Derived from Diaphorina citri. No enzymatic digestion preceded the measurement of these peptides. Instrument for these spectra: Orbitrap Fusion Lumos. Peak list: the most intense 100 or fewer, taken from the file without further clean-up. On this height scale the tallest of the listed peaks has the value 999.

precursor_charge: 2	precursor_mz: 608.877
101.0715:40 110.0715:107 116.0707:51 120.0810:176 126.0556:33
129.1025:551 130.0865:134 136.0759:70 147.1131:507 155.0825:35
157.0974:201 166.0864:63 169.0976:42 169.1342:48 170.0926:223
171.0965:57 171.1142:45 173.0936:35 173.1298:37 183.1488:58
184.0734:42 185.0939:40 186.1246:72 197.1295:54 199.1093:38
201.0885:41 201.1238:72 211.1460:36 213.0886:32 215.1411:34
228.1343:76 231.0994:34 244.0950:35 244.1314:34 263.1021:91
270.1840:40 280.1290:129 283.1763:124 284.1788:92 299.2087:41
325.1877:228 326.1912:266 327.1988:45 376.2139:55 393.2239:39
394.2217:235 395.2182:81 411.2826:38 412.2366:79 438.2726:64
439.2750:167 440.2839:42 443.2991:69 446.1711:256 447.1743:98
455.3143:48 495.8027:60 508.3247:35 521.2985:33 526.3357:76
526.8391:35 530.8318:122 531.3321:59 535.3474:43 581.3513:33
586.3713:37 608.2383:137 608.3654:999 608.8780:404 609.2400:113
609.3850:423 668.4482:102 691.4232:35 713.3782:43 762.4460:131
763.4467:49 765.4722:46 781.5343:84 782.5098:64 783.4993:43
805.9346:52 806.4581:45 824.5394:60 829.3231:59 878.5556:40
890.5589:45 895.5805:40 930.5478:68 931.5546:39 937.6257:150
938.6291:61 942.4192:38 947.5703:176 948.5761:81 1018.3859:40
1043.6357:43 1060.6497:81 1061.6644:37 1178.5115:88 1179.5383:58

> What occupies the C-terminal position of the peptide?
The residue is phenylalanine (F).

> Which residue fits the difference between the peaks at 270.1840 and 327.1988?
gap=57.0148; residue=glycine (G); residue mass=57.0215

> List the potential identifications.
GVLGKAKGLLNF (confidence 0.99)

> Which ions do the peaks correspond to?
imm. F at 120.0810 | a2 at 129.1025 | b2 at 157.0974 | y1 at 166.0864 | y2-NH3 at 263.1021 | b3 at 270.1840 | y2 at 280.1290 | a4 at 299.2087 | b4 at 327.1988 | b5-NH3 at 438.2726 | b6-H2O at 508.3247 | b6 at 526.3357 | y10 2+ at 530.8318 | y10 2+ M+1 at 531.3321 | precursor 2+ at 608.8780 | precursor 2+ M+1 at 609.3850 | y6 at 691.4232 | y7 at 762.4460 | y7 M+1 at 763.4467 | b9 at 824.5394 | y8 at 890.5589 | y9-NH3 at 930.5478 | y9-NH3 M+1 at 931.5546 | b10 at 937.6257 | b10 M+1 at 938.6291 | y9 at 947.5703 | y9 M+1 at 948.5761 | y10-NH3 at 1043.6357 | y10 at 1060.6497

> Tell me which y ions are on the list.
y1, y2, y6, y7, y8, y9 and y10.

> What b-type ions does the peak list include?
b2, b3, b4, b6, b9 and b10.

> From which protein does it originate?
Uncharacterized protein LOC103507921 isoform X2 (LOC103507921, A0A3Q0IVQ9), residues 145 to 156.